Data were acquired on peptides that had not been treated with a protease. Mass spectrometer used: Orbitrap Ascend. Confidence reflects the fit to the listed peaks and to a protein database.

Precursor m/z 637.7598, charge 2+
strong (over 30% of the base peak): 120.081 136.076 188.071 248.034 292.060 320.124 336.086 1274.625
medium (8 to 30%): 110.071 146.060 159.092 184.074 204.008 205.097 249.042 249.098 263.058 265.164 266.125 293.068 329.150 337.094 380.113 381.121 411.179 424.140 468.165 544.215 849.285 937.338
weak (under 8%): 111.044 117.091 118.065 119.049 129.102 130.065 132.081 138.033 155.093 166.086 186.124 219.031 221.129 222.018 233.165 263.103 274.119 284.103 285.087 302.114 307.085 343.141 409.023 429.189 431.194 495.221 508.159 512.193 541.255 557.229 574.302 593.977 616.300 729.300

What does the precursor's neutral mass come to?
The calculation (m/z − 1.00728) × 2 returns 1273.505 Da.

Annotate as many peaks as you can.
y1 (205.097); y2 (320.124); b2 (266.125); b3 (429.189); b4 (544.215); y2-H2O (302.114); b2-NH3 (249.098); b3-H2O (411.179); H immonium (110.071); F immonium (120.081); Y immonium (136.076); W immonium (159.092)

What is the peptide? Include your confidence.
- HQYDYTFDW (99%)

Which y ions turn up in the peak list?
y1 and y2.

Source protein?
Casein kinase I isoform alpha-like (CSNK1A1L, Q8N752), residues 290 to 298; the same sequence is also encoded elsewhere (other genes: 1).

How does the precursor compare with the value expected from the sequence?
By calculation the m/z is 637.7593, which means an error of +0.8 ppm.

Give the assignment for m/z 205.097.
Ion y1 is the peak at m/z 205.097: the last residue (W), charge 1+.